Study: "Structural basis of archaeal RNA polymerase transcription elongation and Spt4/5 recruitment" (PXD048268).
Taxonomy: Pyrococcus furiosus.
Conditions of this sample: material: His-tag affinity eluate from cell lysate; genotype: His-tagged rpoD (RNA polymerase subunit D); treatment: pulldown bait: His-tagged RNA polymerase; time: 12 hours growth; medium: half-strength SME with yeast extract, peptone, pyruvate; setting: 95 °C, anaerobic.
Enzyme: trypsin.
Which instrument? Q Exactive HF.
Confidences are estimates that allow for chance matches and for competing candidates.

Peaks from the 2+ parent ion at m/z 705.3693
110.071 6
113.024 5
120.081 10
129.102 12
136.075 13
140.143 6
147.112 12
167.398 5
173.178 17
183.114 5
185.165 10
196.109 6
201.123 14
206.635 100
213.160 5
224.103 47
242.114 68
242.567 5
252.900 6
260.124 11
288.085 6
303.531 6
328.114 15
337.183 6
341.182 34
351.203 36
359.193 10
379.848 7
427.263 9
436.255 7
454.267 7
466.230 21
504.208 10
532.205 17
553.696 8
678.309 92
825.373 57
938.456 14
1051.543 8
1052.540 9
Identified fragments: {"120.081": "immonium F", "129.102": "y1-H2O", "147.112": "y1", "183.114": "internal TV-H2O", "185.165": "internal VL-CO", "201.123": "internal TV", "213.160": "internal VL", "242.114": "b3-H2O", "260.124": "b3", "288.085": "internal DDG", "328.114": "internal PDD", "341.182": "b4-H2O", "351.203": "y3", "359.193": "b4", "454.267": "b5-H2O", "466.230": "y4", "532.205": "internal PDDGF", "678.309": "y6", "825.373": "y7", "938.456": "y8", "1051.543": "y9", "1052.540": "y9 isotope"}
Top hit: GTTVLIFPDDGFK - high, 99%
Elemental formula: C66H100N14O20
Calculated monoisotopic mass: 1408.7238 Da
Error: +0.2 ppm
Explained intensity: 64%